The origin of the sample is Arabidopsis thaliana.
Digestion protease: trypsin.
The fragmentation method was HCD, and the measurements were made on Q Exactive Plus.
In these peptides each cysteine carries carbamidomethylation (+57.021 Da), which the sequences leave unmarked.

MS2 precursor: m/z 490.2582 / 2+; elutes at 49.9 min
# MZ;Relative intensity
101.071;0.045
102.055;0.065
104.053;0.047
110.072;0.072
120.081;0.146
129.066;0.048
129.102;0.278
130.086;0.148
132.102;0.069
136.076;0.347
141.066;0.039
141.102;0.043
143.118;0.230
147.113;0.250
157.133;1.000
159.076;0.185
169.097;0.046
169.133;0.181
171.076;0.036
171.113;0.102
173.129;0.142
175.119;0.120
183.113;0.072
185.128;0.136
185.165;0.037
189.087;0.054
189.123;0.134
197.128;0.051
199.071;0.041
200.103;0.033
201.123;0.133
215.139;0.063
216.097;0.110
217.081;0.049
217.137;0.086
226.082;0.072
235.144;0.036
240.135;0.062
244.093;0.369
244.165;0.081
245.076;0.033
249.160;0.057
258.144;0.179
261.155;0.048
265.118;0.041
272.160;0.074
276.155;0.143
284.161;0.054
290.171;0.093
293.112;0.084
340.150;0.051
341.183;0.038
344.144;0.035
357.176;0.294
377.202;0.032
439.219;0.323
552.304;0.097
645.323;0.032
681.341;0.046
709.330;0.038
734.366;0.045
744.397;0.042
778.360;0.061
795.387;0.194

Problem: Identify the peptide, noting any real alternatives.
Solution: AINEIYEK [99%]

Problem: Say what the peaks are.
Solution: 157.133 a2, 136.076 Y immonium, 439.219 y3, 357.176 int(INE), 129.102 y1-H2O, 147.113 y1, 795.387 y6, 258.144 y2-H2O, 130.086 y1-NH3, 276.155 y2, 185.128 b2, 552.304 y4, 102.055 E immonium, 778.360 y6-NH3, 681.341 y5

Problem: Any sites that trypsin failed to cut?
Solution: No.

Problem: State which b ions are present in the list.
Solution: b2.

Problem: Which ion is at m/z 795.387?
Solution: The peak at m/z 795.387 comes from y6, that is, the last 6 residues (NEIYEK), charge 1+.

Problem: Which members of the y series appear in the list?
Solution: y1, y2, y3, y4, y5 and y6.